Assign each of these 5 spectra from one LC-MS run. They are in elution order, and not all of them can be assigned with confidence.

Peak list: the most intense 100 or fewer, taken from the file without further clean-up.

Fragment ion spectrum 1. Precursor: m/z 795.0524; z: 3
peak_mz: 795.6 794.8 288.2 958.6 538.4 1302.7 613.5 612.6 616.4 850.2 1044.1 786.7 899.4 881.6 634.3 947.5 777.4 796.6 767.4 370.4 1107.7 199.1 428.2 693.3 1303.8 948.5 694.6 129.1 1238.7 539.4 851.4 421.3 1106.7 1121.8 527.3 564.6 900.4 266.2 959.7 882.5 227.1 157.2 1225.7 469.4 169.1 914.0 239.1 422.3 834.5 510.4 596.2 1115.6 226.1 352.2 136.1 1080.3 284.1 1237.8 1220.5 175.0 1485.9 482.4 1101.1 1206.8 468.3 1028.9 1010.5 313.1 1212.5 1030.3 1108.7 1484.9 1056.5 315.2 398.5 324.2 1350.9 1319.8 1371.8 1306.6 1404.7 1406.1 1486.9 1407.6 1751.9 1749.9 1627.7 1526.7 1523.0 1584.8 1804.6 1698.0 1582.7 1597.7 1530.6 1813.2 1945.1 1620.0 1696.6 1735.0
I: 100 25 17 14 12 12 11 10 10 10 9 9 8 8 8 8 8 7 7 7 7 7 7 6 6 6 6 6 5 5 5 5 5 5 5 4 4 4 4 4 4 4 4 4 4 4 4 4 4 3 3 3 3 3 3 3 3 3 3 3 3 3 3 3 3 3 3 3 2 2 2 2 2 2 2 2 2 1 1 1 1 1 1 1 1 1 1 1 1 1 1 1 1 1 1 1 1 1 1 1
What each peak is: 634.3 y(6); 899.4 y(9); 136.1 b(3)²⁺; 370.4 b(4); 538.4 b(6); 958.6 b(10); 1484.9 b(15); 1749.9 b(18); 1407.6 y(14)-H2O; 352.2 b(4)-H2O; 1080.3 b(22)-H2O²⁺; 510.4 a(6); 539.4 b(6) isotope; 900.4 y(9) isotope; 959.7 b(10) isotope
Top hit: KAAVPAPPPEPEGQDPPAPSQDTS [probable]

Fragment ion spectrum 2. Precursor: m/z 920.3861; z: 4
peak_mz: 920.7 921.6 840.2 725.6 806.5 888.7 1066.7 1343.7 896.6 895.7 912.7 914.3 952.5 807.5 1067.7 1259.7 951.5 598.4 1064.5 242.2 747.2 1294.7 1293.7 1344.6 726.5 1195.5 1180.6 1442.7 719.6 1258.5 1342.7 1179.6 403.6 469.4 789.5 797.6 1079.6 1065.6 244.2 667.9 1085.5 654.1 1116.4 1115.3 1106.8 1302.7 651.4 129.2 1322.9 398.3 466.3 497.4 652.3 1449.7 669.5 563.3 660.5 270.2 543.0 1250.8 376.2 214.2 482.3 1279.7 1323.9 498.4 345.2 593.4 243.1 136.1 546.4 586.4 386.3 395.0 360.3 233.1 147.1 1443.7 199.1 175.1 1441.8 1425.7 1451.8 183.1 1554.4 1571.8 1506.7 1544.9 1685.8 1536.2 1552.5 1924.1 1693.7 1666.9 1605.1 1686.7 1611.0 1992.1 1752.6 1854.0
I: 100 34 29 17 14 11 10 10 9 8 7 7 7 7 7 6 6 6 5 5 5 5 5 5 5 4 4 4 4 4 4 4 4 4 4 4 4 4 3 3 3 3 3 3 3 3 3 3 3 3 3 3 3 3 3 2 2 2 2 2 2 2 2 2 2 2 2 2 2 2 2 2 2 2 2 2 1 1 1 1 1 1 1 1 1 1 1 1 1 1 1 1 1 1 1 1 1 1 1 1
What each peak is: none made
Top hit: no confident match

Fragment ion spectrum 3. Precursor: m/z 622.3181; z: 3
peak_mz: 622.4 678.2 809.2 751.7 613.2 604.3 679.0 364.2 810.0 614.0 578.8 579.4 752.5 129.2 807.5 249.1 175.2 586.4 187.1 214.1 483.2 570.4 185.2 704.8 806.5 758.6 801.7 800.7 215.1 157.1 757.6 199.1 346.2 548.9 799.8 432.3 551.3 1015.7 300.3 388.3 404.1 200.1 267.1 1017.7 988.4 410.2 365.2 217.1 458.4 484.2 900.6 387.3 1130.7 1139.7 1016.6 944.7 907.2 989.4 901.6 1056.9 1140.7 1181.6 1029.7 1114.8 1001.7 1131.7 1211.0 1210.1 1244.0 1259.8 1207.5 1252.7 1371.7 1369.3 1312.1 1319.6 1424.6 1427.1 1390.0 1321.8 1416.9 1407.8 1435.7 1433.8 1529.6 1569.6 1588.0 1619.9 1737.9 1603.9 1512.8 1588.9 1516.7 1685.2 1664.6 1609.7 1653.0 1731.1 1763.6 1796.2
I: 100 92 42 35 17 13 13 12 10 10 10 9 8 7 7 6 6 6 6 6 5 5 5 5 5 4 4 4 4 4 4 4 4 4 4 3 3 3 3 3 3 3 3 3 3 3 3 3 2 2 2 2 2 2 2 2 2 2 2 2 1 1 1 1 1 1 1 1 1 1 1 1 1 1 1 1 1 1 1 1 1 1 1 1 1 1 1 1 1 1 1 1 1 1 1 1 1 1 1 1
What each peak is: 175.2 y(1); 578.8 y(11)²⁺; 678.2 y(13)²⁺; 751.7 y(14)²⁺; 809.2 y(15)²⁺; 249.1 b(2); 364.2 b(3); 806.5 b(7); 157.1 y(1)-H2O; 900.6 y(8)-NH3; 1139.7 y(11)-NH3; 346.2 b(3)-H2O; 483.2 a(4); 365.2 b(3) isotope; 901.6 y(8)-NH3 isotope; 1140.7 y(11)-NH3 isotope
Top hit: TM[Oxidation]DFPTPAAAFRSPLAR [confident]

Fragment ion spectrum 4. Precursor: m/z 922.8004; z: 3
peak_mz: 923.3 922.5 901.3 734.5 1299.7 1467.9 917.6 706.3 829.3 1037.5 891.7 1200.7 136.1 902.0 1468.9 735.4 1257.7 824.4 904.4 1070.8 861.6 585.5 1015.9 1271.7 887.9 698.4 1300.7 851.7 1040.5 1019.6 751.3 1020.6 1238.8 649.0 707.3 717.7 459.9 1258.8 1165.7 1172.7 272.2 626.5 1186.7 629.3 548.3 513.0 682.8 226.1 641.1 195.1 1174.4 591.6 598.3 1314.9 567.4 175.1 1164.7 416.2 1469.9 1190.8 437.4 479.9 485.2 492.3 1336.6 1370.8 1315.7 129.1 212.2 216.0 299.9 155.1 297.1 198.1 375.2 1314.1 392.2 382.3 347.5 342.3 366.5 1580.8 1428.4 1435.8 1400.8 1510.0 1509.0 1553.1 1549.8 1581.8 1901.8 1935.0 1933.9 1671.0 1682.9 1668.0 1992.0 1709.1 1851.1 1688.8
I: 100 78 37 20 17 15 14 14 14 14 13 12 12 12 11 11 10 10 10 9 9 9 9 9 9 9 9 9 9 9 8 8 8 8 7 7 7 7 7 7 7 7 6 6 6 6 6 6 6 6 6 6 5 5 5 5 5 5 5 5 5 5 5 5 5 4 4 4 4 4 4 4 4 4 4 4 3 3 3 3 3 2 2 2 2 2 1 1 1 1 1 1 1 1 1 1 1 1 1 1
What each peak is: 175.1 y(1); 1186.7 y(9); 1257.7 y(10); 1370.8 y(11); 1467.9 y(12); 734.5 y(12)²⁺; 1037.5 b(9); 1200.7 b(10); 1299.7 b(11); 1510.0 b(13); 1580.8 b(14); 1019.6 b(9)-H2O; 129.1 a(1); 492.3 a(4); 136.1 Y immonium; 1258.8 y(10) isotope; 1300.7 b(11) isotope; 1468.9 y(12) isotope; 1581.8 b(14) isotope
Top hit: RTFDETVSTYVPLAQQVEDFHKR [confident]

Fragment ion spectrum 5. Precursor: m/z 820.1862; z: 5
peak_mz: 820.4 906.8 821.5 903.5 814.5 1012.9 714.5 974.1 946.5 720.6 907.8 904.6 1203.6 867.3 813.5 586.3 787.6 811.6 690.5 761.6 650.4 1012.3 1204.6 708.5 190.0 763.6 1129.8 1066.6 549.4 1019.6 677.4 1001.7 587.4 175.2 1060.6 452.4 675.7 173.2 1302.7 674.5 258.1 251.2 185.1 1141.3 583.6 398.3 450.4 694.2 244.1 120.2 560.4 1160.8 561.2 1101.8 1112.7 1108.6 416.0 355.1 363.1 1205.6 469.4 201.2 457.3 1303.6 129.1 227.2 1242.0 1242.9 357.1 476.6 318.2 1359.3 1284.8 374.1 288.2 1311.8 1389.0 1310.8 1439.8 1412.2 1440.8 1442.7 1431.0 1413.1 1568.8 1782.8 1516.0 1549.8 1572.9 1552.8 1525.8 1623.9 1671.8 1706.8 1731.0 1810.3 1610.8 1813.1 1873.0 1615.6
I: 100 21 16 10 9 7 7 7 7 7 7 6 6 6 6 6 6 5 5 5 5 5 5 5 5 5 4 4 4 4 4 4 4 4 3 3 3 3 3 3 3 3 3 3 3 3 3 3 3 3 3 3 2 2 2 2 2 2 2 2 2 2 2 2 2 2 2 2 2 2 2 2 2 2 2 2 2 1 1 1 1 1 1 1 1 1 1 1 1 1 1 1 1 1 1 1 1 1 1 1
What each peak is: 175.2 y(1); 363.1 y(3); 549.4 y(4); 677.4 y(5); 903.5 y(7); 452.4 y(7)²⁺; 1203.6 y(10); 1302.7 y(11); 1439.8 y(12); 720.6 y(12)²⁺; 1552.8 y(13); 1623.9 y(14); 1310.8 y(22)²⁺; 1359.3 y(23)²⁺; 906.8 y(23)³⁺; 1012.3 y(26)³⁺; 190.0 b(1); 318.2 b(2); 288.2 b(4)²⁺; 690.5 b(5); 761.6 b(6); 1141.3 b(30)³⁺; 244.1 y(2)-H2O; 1572.9 y(27)-H2O²⁺; 120.2 F immonium; 904.6 y(7) isotope; 1204.6 y(10) isotope; 1303.6 y(11) isotope; 1440.8 y(12) isotope
Top hit: [Acetyl]-M[Oxidation]QEKDASSQGFLPHFQHFATQAIHVGQDPEQWTSR [confident]

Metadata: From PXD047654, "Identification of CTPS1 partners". Sample: Homo sapiens. The sample: strain: HEK293T; material: cells; extract: GFP-Trap immunoprecipitate, on-bead tryptic digest. The proteins had been digested by trypsin. The spectra come from Orbitrap Fusion, and fragmentation was by HCD. MS2 resolution: low (0.5 m/z tolerance).